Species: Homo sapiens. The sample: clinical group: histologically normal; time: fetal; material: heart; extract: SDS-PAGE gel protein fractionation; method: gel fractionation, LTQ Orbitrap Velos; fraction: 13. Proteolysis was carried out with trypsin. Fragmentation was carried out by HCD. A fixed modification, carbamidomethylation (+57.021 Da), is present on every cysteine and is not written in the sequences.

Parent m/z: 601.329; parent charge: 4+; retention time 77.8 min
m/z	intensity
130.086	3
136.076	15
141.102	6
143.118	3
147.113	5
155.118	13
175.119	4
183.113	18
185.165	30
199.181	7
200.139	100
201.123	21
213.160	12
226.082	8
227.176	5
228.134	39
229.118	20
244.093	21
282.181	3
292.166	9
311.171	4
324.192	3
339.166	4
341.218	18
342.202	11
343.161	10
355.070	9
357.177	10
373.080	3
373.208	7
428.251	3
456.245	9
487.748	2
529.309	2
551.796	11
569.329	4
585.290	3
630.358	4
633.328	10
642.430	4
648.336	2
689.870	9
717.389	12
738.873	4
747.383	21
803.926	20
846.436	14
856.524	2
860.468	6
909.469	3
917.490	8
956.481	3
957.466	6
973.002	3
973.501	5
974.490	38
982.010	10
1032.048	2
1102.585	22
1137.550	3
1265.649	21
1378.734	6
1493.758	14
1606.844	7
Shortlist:
  NLLVENIIDIYKQESTRPEK (confidence 99%)
PTMs: none
Molecular formula: C106H176N28O35
Theoretical neutral mass: 2401.2853 Da
Intensity explained: 88%
From protein: Tripartite motif-containing protein 55 (TRIM55, Q9BYV6)
Position in protein: 98-117
Order not shown by the fragments: N1-L2, P18-E19
Annotation: 130.086 (y1-NH3), 136.076 (imm Y), 147.113 (y1), 185.165 (internal LV-CO), 199.181 (internal LL-CO), 200.139 (a2), 201.123 (internal VE-CO), 213.160 (internal LV), 226.082 (internal EN-H2O), 227.176 (internal LL), 228.134 (b2), 229.118 (internal VE), 244.093 (internal EN), 292.166 (internal YK), 324.192 (b3-NH3), 339.166 (internal ENI-H2O), 341.218 (b3), 342.202 (internal LVE), 343.161 (internal VEN), 357.177 (internal ENI), 373.208 (y3), 456.245 (internal LVEN), 487.748 (y8 2+), 529.309 (y4), 551.796 (y9 2+), 569.329 (b5), 630.358 (y5), 633.328 (y10 2+), 689.870 (y11 2+), 717.389 (y6), 738.873 (y12-NH3 2+), 747.383 (y12 2+), 803.926 (y13 2+), 846.436 (y7), 860.468 (y14 2+), 917.490 (y15 2+), 956.481 (y8-H2O), 957.466 (y8-NH3), 973.002 (y16-H2O 2+), 973.501 (y16-NH3 2+), 974.490 (y8), 982.010 (y16 2+), 1102.585 (y9), 1265.649 (y10), 1378.734 (y11), 1493.758 (y12), 1606.844 (y13)